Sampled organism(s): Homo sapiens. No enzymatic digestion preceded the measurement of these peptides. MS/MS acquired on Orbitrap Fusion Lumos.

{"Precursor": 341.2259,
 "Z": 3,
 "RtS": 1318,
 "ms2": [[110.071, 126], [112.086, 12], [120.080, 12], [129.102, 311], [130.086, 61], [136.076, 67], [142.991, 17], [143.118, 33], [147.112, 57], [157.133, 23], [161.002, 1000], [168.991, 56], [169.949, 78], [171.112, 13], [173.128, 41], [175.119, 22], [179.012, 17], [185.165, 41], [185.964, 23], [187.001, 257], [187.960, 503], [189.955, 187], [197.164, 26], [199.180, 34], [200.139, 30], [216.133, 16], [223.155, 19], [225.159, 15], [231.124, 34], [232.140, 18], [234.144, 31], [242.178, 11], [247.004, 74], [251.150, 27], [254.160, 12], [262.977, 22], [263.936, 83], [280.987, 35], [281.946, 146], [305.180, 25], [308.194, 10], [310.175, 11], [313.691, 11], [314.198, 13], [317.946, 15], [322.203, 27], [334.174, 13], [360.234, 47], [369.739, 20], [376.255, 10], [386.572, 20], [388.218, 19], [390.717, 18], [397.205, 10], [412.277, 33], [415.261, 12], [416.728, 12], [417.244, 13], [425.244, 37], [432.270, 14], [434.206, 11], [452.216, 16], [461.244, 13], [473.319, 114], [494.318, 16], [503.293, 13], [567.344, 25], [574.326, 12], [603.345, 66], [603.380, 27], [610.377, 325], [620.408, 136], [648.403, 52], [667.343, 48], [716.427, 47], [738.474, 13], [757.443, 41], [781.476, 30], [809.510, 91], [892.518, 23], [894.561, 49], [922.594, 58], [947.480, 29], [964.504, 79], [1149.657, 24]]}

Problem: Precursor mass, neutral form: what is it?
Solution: Neutral mass: 1020.656 Da; formula: (m/z − 1.00728) × 3.

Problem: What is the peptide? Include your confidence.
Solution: VIAKHLKGR - 0.99

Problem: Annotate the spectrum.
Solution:
610.377: y5
110.071: imm H
473.319: y4
809.510: y7
922.594: y8
360.234: y3
185.165: a2
175.119: y1
369.739: y6(2+)
232.140: y2
738.474: y6
112.086: imm R-17

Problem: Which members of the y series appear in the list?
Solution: y1, y2, y3, y4, y5, y6, y7 and y8.

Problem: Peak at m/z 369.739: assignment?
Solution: At m/z 369.739: y6(2+), corresponding to the last 6 residues (KHLKGR), charge 2+.